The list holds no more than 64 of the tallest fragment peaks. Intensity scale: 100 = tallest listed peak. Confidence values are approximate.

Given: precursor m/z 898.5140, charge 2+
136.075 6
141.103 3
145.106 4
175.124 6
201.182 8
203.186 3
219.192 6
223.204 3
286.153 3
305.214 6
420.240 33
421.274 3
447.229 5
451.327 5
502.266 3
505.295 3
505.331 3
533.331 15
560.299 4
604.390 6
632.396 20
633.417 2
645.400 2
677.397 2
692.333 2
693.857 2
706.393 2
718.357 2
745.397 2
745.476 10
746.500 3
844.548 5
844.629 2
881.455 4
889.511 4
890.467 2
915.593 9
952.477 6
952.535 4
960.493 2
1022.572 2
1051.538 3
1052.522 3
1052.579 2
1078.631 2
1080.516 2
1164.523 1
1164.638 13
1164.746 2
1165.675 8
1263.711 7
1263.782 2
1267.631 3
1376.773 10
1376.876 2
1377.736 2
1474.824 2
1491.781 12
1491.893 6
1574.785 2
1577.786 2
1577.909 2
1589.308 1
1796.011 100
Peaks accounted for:
447.229,y4
881.455,y8
952.477,y9
1051.538,y10
1164.638,y11
1263.711,y12
1376.773,y13
420.240,b1
533.331,b2
632.396,b3
745.476,b4
844.548,b5
915.593,b6
1078.631,b7
1165.675,b8
286.153,y2-NH3
505.331,a2
604.390,a3
889.511,prec-H2O²⁺
136.075,immonium Y
305.214,tag ion
ID: [iTRAQ8plex]-DIVLVAYSALGSQR [0.99]
Theoretical neutral mass: 1795.0147 Da; Mass error: -0.7 ppm; Precursor neutral mass: 1795.013 Da; Order not fixed by the main ion series: A9-L10, G11-R14

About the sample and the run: Taxon: Homo sapiens. The sample: strain: Calu-3; material: cells. Protein digestion was performed with trypsin. Tandem mass spectra were obtained on TripleTOF 5600.